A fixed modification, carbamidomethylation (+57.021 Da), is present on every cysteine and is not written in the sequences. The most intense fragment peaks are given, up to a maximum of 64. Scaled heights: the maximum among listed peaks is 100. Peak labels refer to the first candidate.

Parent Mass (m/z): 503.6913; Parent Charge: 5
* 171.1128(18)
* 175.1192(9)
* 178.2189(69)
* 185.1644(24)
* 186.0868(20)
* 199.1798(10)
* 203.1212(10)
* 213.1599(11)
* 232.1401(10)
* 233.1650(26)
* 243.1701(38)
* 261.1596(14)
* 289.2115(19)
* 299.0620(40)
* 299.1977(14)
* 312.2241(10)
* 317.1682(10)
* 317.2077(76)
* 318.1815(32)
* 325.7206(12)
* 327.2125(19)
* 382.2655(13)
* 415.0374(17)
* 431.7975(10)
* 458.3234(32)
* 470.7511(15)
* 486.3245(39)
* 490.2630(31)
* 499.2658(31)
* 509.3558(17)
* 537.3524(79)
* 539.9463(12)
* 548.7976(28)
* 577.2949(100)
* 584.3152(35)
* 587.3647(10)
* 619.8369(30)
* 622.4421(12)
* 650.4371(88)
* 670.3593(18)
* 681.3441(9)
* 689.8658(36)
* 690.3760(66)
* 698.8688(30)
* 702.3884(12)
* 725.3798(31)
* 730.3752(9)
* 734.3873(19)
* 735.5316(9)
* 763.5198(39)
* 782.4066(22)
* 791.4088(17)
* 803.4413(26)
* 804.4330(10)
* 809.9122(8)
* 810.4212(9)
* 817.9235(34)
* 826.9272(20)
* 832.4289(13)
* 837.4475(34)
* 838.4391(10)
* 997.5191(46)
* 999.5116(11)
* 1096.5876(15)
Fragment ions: 175.1192 (y_1), 232.1401 (y_2), 587.3647 (y_4), 702.3884 (y_5), 803.4413 (y_6), 470.7511 (y_7++), 997.5191 (y_8), 499.2658 (y_8++), 1096.5876 (y_9), 548.7976 (y_9++), 584.3152 (y_10++), 619.8369 (y_11++), 670.3593 (y_12++), 698.8688 (y_13++), 734.3873 (y_14++), 791.4088 (y_15++), 826.9272 (y_16++), 327.2125 (b_3), 537.3524 (b_5), 650.4371 (b_6), 325.7206 (b_6++), 763.5198 (b_7), 382.2655 (b_7++), 431.7975 (b_8++), 490.2630 (y_8-H2O++), 689.8658 (y_13-H2O++), 725.3798 (y_14-H2O++), 782.4066 (y_15-H2O++), 817.9235 (y_16-H2O++), 317.2077 (b_6-NH3++), 509.3558 (a_5), 622.4421 (a_6), 171.1128 (int VA), 185.1644 (int LV-CO), 186.0868 (int AN), 213.1599 (int LV)
Best match: GRLPLLLVANAGTAAVGHTDK[GG]IGR [secure, 99%]
Formula: C109H188N36O32
Mass error: +0.4 ppm
Intensity explained: 59%
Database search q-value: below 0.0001
Neutral mass: 2513.420 Da
Order not shown by the fragments: G1-L3, P4-L5, K21-I22

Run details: In terms of species, the sample is from Homo sapiens. Protease: trypsin. Acquired on Orbitrap Fusion Lumos with HCD.